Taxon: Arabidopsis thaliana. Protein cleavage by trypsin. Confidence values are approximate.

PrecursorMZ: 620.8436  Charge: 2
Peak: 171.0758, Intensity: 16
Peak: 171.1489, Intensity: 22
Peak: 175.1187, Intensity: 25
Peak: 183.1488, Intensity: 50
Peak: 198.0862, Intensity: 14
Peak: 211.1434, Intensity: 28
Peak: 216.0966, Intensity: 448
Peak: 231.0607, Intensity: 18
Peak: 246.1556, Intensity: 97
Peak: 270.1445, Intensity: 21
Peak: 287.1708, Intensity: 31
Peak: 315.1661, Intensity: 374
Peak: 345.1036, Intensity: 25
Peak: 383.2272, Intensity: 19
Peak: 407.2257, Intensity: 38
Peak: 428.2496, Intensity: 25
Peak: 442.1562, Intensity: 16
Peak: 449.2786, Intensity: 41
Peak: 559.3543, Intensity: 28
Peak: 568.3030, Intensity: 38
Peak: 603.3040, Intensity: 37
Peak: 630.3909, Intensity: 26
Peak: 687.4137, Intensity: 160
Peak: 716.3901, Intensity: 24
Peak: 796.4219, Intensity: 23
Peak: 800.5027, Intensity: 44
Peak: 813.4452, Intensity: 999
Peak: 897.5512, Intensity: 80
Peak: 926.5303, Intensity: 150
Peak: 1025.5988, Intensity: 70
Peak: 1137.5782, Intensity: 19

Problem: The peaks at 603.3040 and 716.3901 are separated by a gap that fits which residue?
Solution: The residue mass of leucine or isoleucine (L/I) is 113.0841, which matches the gap of 113.0861.

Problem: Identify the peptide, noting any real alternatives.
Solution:
#1 TNVIPIIEDAR (prob. 0.90)

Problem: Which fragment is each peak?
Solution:
- 175.1187: y1
- 246.1556: y2
- 603.3040: y5
- 716.3901: y6
- 813.4452: y7
- 407.2257: y7(2+)
- 926.5303: y8
- 1025.5988: y9
- 216.0966: b2
- 315.1661: b3
- 428.2496: b4
- 796.4219: y7-NH3
- 198.0862: b2-H2O
- 287.1708: a3
- 183.1488: int IP-CO
- 211.1434: int IP
Probable second peptide in the scan: DDNPIGATLIGR, 2+, precursor 621.33. Ions: b2 231.0607, b3 345.1036, b4 442.1562, y5 559.3543, y6 630.3909, y7 687.4137, y8 800.5027, y9 897.5512